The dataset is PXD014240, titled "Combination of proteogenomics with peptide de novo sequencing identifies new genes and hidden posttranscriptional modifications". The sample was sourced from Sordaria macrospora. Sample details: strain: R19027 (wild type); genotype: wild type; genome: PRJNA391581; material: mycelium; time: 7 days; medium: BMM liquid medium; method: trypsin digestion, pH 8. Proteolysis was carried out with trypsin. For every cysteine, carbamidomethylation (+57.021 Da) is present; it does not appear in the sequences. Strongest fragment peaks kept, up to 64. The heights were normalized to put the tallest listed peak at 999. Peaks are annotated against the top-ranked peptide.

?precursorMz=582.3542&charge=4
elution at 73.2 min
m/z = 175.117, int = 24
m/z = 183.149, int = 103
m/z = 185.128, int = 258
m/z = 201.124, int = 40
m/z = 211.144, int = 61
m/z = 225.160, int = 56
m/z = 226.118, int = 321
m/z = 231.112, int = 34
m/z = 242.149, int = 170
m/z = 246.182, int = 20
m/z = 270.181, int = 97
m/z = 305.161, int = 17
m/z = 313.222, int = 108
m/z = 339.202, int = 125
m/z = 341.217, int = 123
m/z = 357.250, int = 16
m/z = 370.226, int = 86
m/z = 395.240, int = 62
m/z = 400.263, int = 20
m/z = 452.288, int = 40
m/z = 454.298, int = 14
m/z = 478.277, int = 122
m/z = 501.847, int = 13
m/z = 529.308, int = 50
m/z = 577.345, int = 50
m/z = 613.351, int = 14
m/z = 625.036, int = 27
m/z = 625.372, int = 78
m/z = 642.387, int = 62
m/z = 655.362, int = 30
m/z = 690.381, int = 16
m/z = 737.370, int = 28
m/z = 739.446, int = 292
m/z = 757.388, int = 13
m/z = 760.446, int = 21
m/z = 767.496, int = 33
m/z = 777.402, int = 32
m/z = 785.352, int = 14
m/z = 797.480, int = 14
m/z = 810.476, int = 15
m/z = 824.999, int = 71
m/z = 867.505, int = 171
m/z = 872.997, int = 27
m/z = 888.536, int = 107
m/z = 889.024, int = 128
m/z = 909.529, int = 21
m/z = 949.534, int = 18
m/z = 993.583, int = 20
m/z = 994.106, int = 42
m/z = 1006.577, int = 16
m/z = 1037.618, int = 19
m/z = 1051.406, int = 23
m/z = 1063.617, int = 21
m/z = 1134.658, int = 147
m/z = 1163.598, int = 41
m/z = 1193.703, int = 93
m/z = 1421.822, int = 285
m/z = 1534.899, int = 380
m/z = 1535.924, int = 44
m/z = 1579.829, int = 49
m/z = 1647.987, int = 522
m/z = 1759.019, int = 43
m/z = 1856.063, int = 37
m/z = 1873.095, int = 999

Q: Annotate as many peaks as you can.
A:
400.263: y3
529.308: y4
642.387: y5
739.446: y6
370.226: y6^2
810.476: y7
867.505: y8
1037.618: y10
1193.703: y11
1421.822: y13
1534.899: y14
1647.987: y15
888.536: y16^2
1873.095: y17
625.036: y17^3
993.583: y18^2
185.128: b2
242.149: b3
341.217: b4
454.298: b5
625.372: y5-NH3
949.534: y9-NH3
1759.019: y16-NH3
1856.063: y17-NH3
313.222: a4
183.149: int. LP-CO
211.144: int. LP
226.118: int. PQ
270.181: int. IGV
339.202: int. LPQ
452.288: int. LPQL

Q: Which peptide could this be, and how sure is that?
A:
1. AIGVLPQLIIDRAVGAPIERPK: 99%

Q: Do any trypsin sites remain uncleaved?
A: Yes, 1; the enzyme did not cut after R12.